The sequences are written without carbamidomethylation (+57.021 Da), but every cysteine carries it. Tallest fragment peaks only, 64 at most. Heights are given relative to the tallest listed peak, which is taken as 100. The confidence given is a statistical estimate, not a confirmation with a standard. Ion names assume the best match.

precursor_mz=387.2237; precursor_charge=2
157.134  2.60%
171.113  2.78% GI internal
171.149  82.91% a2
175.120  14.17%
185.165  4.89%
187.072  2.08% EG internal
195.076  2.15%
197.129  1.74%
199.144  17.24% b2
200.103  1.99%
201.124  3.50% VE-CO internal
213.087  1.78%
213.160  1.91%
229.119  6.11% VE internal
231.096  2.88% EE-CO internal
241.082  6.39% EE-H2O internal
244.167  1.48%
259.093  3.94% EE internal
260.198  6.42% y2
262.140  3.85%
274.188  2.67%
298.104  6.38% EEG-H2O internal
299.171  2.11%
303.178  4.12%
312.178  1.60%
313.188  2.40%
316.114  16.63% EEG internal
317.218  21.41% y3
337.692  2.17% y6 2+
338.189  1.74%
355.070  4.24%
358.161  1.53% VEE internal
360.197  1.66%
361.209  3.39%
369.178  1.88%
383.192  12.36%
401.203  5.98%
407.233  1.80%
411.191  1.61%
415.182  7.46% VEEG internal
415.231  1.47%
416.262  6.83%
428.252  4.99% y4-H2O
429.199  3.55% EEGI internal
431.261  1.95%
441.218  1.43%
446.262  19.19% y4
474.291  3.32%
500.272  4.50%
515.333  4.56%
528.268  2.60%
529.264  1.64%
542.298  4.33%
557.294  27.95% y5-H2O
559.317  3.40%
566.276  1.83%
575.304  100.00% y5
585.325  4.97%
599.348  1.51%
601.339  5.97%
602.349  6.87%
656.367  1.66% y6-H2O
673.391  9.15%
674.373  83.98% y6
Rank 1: VVEEGIK
Match confidence: very likely, 95%
Also possible: -
Modified residues: none | Molecular formula: C34H60N8O12 | Explained intensity: 74% | From protein: Valine--tRNA ligase (valS, O67411) | Neutral mass: 772.433 Da

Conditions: The biological material was derived from Aquifex aeolicus. Cleavage enzyme: trypsin. Fragment spectra were generated by HCD and measured on Q Exactive.